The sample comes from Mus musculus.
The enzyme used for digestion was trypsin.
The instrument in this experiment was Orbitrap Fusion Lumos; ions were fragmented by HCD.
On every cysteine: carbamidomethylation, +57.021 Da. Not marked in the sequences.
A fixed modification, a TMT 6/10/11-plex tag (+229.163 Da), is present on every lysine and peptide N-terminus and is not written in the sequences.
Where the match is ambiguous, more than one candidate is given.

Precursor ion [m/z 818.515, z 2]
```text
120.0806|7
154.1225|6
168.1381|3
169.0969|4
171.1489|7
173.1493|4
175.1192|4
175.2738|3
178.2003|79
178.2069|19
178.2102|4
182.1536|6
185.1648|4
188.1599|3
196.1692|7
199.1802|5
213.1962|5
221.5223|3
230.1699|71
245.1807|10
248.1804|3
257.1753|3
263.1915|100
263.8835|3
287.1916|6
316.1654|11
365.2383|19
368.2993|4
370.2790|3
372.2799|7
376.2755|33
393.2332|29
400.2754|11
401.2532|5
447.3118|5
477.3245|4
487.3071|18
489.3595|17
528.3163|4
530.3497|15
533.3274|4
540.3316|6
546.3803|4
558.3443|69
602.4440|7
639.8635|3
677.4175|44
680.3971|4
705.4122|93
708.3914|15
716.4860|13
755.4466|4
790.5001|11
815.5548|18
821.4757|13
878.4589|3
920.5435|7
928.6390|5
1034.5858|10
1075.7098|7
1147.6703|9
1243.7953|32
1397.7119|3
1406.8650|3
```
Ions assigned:
| m/z | ion |
|---|---|
| 376.2755 | y1 +K |
| 489.3595 | y2 +I |
| 602.4440 | y3 +L |
| 716.4860 | y4 +N |
| 815.5548 | y5 +V |
| 928.6390 | y6 +I |
| 1075.7098 | y7 +F |
| 1243.7953 | y9 +PA |
| 393.2332 | b1 +Y |
| 708.3914 | b4 +PAF |
| 821.4757 | b5 +I |
| 920.5435 | b6 +V |
| 1034.5858 | b7 +N |
| 1147.6703 | b8 +L |
| 365.2383 | a1 |
| 533.3274 | a3 |
| 680.3971 | a4 |
| 316.1654 | internal PAF |
| 528.3163 | internal PAFIV |
| 120.0806 | F immonium |
| 230.1699 | tag ion |
Potential peptides:
- YPAFIVNLIK (prob. 0.99)
Mods: only the fixed ones | Theoretical neutral mass: 1635.0165 Da | Backbone bonds with an ion: 8 of 9 | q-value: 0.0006 | Species: Mus musculus | Measured neutral mass: 1635.015 Da